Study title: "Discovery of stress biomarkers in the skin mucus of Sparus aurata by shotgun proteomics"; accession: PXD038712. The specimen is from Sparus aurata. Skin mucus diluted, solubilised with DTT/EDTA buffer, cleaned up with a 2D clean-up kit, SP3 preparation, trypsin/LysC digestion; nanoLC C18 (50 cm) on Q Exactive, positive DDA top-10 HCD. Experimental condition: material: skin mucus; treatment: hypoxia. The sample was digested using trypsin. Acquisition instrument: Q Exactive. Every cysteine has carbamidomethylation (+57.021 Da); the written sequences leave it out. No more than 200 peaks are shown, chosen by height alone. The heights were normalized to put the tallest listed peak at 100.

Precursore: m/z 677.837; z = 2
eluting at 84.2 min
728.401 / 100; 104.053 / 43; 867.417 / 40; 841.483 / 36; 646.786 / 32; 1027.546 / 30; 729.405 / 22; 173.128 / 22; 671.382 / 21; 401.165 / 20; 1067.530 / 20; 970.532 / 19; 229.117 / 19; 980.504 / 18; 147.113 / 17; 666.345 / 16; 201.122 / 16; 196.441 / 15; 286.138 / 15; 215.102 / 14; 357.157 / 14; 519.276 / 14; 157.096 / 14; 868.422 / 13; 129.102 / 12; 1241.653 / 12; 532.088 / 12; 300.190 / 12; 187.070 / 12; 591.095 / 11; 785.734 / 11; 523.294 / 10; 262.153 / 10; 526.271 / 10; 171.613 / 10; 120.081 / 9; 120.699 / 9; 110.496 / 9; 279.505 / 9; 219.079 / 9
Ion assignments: immonium M 104.053, immonium F 120.081, a2 129.102, y1 147.113, b2 157.096, internal-GDI 286.138, b4-H2O 357.157, y5 519.276, y6 666.345, y8 867.417, y8 isotope 868.422, y9 980.504, y10 1067.530
First choice: VGMSISNFSGDIK
Confidence: 99%
Modified residues: none; Theoretical neutral mass: 1353.6599 Da; Organism: Sparus aurata; Precursor neutral mass: 1353.659 Da